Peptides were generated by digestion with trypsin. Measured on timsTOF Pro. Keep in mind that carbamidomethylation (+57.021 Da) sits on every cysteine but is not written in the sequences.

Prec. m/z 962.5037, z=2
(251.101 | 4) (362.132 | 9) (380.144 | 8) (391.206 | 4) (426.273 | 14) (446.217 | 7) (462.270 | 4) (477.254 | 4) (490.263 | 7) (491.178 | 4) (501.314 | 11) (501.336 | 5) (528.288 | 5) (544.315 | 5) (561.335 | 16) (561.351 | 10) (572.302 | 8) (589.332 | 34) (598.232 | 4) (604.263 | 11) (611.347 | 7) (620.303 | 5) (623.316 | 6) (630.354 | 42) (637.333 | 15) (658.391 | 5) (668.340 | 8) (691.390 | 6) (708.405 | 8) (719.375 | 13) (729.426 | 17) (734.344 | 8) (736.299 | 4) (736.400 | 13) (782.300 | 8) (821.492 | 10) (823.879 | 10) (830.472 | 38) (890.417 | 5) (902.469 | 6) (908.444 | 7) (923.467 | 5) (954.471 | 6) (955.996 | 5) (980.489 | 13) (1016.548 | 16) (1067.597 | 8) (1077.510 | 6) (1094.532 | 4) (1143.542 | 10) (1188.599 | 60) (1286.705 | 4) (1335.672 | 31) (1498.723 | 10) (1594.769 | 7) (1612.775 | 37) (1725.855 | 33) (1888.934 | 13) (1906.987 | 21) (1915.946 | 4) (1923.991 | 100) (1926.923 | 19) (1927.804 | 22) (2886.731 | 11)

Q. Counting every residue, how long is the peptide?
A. 16 amino acid residues.

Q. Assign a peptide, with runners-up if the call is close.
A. VVLNYFGDWTVENVLR (prob. 99%)

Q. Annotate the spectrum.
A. y4 = 501.314, y5 = 630.354, y6 = 729.426, y7 = 830.472, y8 = 1016.548, y10 = 1188.599, y11 = 1335.672, y11^2+ = 668.340, y12 = 1498.723, y13 = 1612.775, y14 = 1725.855, b4 = 426.273, b5 = 589.332, b6 = 736.400, b8 = 908.444, b9 = 1094.532, y13-H2O = 1594.769, b5-NH3 = 572.302, b6-NH3 = 719.375, b9-NH3 = 1077.510, a5 = 561.335, a6 = 708.405, parent = 1923.991, int(VLNY) = 490.263

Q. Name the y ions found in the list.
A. y4, y5, y6, y7, y8, y10, y11, y12, y13 and y14.

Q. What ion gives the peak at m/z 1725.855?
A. The ion y14 gives the peak at m/z 1725.855; it corresponds to the last 14 residues (LNYFGDWTVENVLR), charge 1+.

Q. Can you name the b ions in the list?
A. b4, b5, b6, b8 and b9.